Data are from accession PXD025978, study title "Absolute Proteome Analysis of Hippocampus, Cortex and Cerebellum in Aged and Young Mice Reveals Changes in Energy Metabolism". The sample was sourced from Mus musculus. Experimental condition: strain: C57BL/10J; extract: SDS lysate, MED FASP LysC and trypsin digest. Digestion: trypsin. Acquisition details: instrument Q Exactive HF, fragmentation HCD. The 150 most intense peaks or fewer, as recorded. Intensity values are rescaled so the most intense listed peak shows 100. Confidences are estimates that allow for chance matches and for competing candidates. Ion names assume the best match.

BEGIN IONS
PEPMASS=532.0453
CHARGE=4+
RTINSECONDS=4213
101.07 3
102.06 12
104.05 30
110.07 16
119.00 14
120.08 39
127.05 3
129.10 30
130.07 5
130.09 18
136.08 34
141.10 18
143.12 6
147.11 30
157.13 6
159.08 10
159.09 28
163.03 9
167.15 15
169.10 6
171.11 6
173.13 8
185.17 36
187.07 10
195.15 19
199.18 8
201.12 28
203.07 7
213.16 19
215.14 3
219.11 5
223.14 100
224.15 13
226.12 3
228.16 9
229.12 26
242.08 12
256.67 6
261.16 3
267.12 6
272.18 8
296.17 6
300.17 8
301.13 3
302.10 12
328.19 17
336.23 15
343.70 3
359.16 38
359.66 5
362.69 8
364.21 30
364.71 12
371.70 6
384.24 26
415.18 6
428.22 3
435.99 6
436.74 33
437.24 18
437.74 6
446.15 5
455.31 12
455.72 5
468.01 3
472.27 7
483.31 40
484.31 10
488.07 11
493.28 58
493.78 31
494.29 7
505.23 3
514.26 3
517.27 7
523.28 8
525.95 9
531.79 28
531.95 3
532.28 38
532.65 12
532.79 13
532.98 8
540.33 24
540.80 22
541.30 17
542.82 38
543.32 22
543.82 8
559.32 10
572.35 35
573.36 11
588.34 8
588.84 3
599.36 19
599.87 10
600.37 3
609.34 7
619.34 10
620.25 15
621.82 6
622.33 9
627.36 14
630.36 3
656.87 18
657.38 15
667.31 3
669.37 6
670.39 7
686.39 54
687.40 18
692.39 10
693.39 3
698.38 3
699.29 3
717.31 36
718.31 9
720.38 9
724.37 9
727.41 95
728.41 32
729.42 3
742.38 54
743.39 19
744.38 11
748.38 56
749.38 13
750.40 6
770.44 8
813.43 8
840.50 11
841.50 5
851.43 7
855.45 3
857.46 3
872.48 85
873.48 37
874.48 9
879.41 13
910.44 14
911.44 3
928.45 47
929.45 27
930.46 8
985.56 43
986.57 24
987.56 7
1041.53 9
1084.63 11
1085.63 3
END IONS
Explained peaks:
y7: 872.48
y8^2: 493.28
b8: 742.38
y6: 686.39
b10: 928.45
y8: 985.56
b5: 483.31
int(VGSD): 359.16
y9^2: 542.82
y7 M+1: 873.48
int(LV-28): 185.17
y5: 572.35
y7^2: 436.74
y8^2 M+1: 493.78
y1: 147.11
y1-18: 129.10
imm. W: 159.09
int(DL-28): 201.12
b10 M+1: 929.45
b4: 384.24
int(DL): 229.12
y8 M+1: 986.57
b6: 540.33
y9^2 M+1: 543.32
b8 M+1: 743.39
int(LV): 213.16
y10^2: 599.36
y11^2: 656.87
y6 M+1: 687.40
y1-17: 130.09
y7^2 M+1: 437.24
int(DLV): 328.19
y11^2 M+1: 657.38
b10-18: 910.44
b7: 627.36
a5: 455.31
int(DAD): 302.10
y5 M+1: 573.36
y9: 1084.63
y12^2: 692.39
b5 M+1: 484.31
int(DA): 187.07
y10^2 M+1: 599.87
int(DA-28): 159.08
b8-18: 724.37
b14^2: 720.38
b11: 1041.53
y7 M+2: 874.48
int(IW-28): 272.18
b9: 813.43
b8-18^2: 362.69
int(IW): 300.17
b10 M+2: 930.46
y9^2 M+2: 543.82
y8^2 M+2: 494.29
int(SD): 203.07
y8 M+2: 987.56
b7-18: 609.34
y6-17: 669.37
int(DADL): 415.18
int(VA): 171.11
int(VA-28): 143.12
b8^2: 371.70
y7^2 M+2: 437.74
b3-17: 296.17
b10-18^2: 455.72
y7-17^2: 428.22
y7-17: 855.45
y6^2: 343.70
y9 M+1: 1085.63
int(WN): 301.13
b10-18 M+1: 911.44
y10^2 M+2: 600.37
Interpretation: GRVAVGSDADLVIWNPRATK
ID confidence: almost certain
Monoisotopic mass: 2124.1440 Da; Matched intensity: 56%; Bonds covered: 13 of 19; Source protein: Dihydropyrimidinase-related protein 4 (Dpysl4, O35098)